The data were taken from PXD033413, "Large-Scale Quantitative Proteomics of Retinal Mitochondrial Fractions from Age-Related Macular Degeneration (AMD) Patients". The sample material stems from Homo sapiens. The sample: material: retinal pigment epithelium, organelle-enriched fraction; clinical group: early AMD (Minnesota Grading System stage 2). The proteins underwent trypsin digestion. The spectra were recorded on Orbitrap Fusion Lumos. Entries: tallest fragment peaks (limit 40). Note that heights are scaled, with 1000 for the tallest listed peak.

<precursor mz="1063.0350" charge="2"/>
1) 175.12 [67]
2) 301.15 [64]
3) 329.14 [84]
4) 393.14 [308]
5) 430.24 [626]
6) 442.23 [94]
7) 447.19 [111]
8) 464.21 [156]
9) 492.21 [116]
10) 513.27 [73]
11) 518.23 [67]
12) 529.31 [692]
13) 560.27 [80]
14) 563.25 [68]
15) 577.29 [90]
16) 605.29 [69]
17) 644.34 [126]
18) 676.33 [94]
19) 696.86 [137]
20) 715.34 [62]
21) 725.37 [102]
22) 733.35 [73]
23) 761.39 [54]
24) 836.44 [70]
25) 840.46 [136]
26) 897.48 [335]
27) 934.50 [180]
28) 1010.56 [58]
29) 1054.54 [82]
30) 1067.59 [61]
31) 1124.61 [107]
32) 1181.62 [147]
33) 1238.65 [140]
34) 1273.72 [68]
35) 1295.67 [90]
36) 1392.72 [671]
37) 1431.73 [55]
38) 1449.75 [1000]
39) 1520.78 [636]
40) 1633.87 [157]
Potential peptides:
1. YGGDVLAGPGGGGGLGPVDVPSAR (99%)
PTMs: none | Precursor error: -2.1 ppm | Cleavages seen: 17 of 23 | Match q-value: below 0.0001 | Neutral mass: 2124.055 Da
Peak assignments:
1449.75  y17
529.31  y5
1392.72  y16
1520.78  y18
430.24  y4
897.48  y9
393.14  b4
1633.87  y19
464.21  a5
1181.62  y13
1238.65  y14
696.86  y16^2
840.46  y8
644.34  y6
492.21  b5
1124.61  y12
725.37  y17^2
676.33  b7
1295.67  y15
329.14  int GGDV
733.35  b8
605.29  b6
175.12  y1
715.34  b8-H2O
1067.59  y11
1010.56  y10
1431.73  y17-H2O